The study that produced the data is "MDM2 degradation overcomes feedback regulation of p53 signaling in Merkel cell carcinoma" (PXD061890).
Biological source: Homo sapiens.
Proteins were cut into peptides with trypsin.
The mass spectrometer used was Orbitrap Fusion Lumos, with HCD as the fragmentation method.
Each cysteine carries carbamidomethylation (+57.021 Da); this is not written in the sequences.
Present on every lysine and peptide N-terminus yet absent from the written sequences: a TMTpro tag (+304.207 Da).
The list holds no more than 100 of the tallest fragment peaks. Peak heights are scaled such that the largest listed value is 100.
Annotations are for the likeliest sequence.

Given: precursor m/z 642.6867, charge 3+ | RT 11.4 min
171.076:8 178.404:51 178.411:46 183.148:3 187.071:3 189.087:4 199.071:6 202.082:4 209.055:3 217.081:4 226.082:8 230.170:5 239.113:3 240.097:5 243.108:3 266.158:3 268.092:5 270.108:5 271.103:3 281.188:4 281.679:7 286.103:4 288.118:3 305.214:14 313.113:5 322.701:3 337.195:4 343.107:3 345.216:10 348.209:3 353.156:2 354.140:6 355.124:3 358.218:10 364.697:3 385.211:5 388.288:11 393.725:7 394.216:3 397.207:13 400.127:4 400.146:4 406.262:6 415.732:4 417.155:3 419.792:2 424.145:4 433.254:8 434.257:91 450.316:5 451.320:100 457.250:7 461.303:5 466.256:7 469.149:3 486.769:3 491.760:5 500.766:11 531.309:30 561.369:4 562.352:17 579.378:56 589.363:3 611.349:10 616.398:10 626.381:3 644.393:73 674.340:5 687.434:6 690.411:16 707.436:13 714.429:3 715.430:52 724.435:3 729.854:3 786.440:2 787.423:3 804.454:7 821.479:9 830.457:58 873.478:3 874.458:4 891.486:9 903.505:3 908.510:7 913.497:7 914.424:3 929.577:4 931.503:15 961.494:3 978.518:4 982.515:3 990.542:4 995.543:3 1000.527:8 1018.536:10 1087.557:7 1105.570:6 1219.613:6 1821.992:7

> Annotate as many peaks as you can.
y1+ +K 451.320; y2+ +Q 579.378; y3+ +Q 707.436; y4+ +N 821.479; y5+ +S 908.510; y6+ +S 995.543; b1+ +E 434.257; b2+ +P 531.309; b3+ +L 644.393; b4+ +A 715.430; b5+ +D 830.457; b6+ +T 931.503; b7+ +S 1018.536; b8+ +S 1105.570; b9+ +N 1219.613; y2-H2O+ 561.369; y2-NH3+ 562.352; y2-NH3++ 281.679; y3-NH3+ 690.411; y4-NH3+ 804.454; y5-NH3+ 891.486; y6-NH3+ 978.518; b3-H2O+ 626.381; b6-H2O+ 913.497; b7-H2O+ 1000.527; b8-H2O+ 1087.557; a1+ 406.262; a3+ 616.398; a4+ 687.434; a6+ 903.505; a7+ 990.542; TS-H2O internal 171.076; AD internal 187.071; TS internal 189.087; DT-H2O internal 199.071; SN internal 202.082; DT internal 217.081; NQ internal 243.108; ADT-H2O internal 270.108; ADT internal 288.118; PLAD internal 397.207; intact tag 305.214

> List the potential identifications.
EPLADTSSNQQK
ID confidence: very strong

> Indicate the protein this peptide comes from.
YLP motif-containing protein 1 (YLPM1, P49750), residues 864 to 875.

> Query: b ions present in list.
b1, b2, b3, b4, b5, b6, b7, b8 and b9.

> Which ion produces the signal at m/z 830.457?
What appears at m/z 830.457 is b5+, namely the first 5 residues (EPLAD), charge 1+.

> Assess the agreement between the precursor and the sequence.
Expected m/z 642.6856; deviation +1.6 ppm.